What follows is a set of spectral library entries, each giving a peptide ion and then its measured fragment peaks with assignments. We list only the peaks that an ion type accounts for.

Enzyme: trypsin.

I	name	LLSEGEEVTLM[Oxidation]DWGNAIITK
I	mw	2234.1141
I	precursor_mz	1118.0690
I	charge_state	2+
Mass | Height | annotation
--- | --- | ---
1477.777 | 293 | y13
1378.699 | 999 | y12
1314.708 | 539 | y12-CH4SO
1277.649 | 439 | y11
1213.657 | 235 | y11-CH4SO
1164.570 | 532 | y10
1100.566 | 374 | y10-CH4SO
1017.534 | 537 | y9
902.512 | 376 | y8
716.437 | 364 | y7
361.241 | 495 | y3
248.161 | 472 | y2
227.175 | 289 | b2
199.180 | 469 | a2
129.102 | 500 | y1-H2O
Confidence in the match: firm, 99%

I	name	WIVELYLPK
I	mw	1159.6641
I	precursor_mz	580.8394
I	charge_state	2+
Mass | Height | annotation
--- | --- | ---
974.590 | 169 | y8
861.507 | 582 | y7
762.441 | 217 | y6
744.424 | 46 | y6-H2O
633.396 | 110 | y5
505.266 | 207 | VELY internal
455.288 | 62 | IVEL internal
406.198 | 105 | ELY internal
390.239 | 29 | LYL internal
357.250 | 142 | y3
342.202 | 241 | IVE internal
300.168 | 188 | b2
277.155 | 69 | LY internal
272.176 | 999 | a2
249.159 | 32 | LY-CO internal
244.166 | 586 | y2
229.118 | 100 | VE internal
159.091 | 443 | imm W
147.113 | 52 | y1
136.075 | 45 | imm Y
Confidence in the match: firm, 99%

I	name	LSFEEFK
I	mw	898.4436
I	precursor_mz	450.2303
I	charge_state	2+
Mass | Height | annotation
--- | --- | ---
786.365 | 999 | y6
768.358 | 72 | y6-H2O
699.333 | 537 | y5
552.270 | 240 | y4
534.255 | 79 | y4-H2O
493.193 | 109 | SFEE internal
423.224 | 165 | y3
350.169 | 174 | y5 2+
294.181 | 422 | y2
277.119 | 125 | FE internal
259.093 | 107 | EE internal
249.124 | 66 | FE-CO internal
235.108 | 100 | SF internal
207.113 | 115 | SF-CO internal
201.123 | 164 | b2
173.128 | 353 | a2
147.113 | 156 | y1
129.102 | 310 | y1-H2O
120.081 | 354 | imm F
Confidence in the match: firm, 99%